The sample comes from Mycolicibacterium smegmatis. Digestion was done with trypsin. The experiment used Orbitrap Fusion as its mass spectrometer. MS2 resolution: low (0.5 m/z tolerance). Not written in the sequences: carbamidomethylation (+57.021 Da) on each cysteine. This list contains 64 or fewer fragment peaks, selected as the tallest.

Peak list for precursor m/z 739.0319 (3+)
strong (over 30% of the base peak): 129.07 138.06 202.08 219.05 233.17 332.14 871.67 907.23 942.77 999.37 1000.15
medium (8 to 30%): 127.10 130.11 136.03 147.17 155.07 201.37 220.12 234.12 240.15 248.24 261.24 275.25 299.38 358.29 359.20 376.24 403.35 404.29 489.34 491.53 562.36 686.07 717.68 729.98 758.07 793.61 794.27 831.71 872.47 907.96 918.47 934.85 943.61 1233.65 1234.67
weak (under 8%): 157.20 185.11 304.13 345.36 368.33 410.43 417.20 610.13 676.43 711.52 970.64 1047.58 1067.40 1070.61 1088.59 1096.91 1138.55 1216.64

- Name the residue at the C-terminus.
  K, that is, lysine.

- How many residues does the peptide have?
  Length: 21 residues.

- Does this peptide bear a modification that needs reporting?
  Yes, record oxidation on M2.

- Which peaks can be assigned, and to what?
  - y2 2+, 138.06
- b2, 219.05
- y18 2+, 942.77
- y17 2+, 907.23
- y16 2+, 871.67
- b3, 332.14
- y19 2+, 999.37
- y1-H2O, 129.07
- y14 2+, 793.61
- y2, 275.25
- y10, 1233.65
- y13 2+, 758.07
- y4 or b11 2+, 491.53
- y1, 147.17
- y11 2+, 686.07
- y10 isotope, 1234.67
- b4, 403.35
- y8, 918.47
- y5, 562.36
- a3, 304.13
- y10-NH3, 1216.64
- y9, 1047.58

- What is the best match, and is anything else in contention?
  AM(ox)IAAGVAGSHWEDQLASEKK [99%]

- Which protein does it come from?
  Isocitrate lyase (icl, I7G4E1), residues 170 to 190.